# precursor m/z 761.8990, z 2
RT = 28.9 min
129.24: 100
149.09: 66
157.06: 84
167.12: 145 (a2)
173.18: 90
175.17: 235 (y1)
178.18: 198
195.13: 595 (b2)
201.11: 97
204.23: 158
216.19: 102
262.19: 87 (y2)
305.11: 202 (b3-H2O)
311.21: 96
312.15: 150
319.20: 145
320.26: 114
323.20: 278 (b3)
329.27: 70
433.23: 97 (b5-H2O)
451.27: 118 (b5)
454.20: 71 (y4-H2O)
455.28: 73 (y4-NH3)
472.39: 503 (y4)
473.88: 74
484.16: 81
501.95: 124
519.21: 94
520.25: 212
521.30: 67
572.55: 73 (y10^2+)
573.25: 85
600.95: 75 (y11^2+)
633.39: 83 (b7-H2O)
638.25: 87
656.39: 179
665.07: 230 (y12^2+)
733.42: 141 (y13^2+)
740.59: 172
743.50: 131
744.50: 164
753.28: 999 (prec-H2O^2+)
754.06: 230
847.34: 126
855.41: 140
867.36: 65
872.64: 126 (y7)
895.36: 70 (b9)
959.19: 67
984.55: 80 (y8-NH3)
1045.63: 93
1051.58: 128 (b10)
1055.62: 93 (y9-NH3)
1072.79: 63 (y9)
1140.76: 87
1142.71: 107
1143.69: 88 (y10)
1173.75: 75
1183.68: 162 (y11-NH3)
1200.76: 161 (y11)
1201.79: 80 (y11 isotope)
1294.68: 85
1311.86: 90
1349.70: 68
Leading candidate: GHQGAAEMLRPISR [99%]
Modified residues: none | Formula: C63H107N23O19S | Theoretical neutral mass: 1521.7834 Da | Explained intensity: 55% | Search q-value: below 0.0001 | Species: Mycolicibacterium smegmatis

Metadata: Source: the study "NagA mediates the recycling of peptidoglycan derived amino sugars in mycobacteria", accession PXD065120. This sample is of Mycolicibacterium smegmatis origin. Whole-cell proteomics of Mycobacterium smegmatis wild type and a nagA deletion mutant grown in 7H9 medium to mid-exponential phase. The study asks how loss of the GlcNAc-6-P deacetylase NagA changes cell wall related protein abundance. The protein sample was treated with trypsin for digestion. MS/MS acquired on Orbitrap Fusion. Fragment masses are of low resolution, good to about 0.5 m/z.